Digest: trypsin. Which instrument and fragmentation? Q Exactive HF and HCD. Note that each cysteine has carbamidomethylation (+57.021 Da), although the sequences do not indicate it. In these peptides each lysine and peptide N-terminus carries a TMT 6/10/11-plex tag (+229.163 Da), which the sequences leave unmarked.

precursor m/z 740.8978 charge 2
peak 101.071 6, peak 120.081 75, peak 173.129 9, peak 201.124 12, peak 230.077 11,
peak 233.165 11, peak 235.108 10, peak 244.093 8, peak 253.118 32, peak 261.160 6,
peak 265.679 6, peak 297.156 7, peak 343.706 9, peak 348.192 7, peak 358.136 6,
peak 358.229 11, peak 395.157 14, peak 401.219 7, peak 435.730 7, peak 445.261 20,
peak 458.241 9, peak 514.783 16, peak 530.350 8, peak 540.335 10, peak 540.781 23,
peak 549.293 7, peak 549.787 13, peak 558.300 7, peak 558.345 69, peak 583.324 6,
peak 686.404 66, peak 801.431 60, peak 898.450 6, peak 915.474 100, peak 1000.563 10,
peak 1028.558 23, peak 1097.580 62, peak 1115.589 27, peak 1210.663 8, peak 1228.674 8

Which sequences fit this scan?
#1 QSIQDNISLFS	99%

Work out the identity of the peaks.
immonium Q at 101.071, immonium F at 120.081, int SI-CO at 173.129, int SI at 201.124, int DN at 230.077, int LF-CO at 233.165, y2-H2O+ at 235.108, int QD at 244.093, y2+ at 253.118, int LF at 261.160, y3-H2O+ at 348.192, int QDN at 358.136, b1+ at 358.229, b2+ at 445.261, a3+ at 530.350, b3-H2O+ at 540.335, b3+ at 558.345, b4+ at 686.404, b5+ at 801.431, b6-NH3+ at 898.450, b6+ at 915.474, a7+ at 1000.563, b7+ at 1028.558, b8-H2O+ at 1097.580, b8+ at 1115.589, b9-H2O+ at 1210.663, b9+ at 1228.674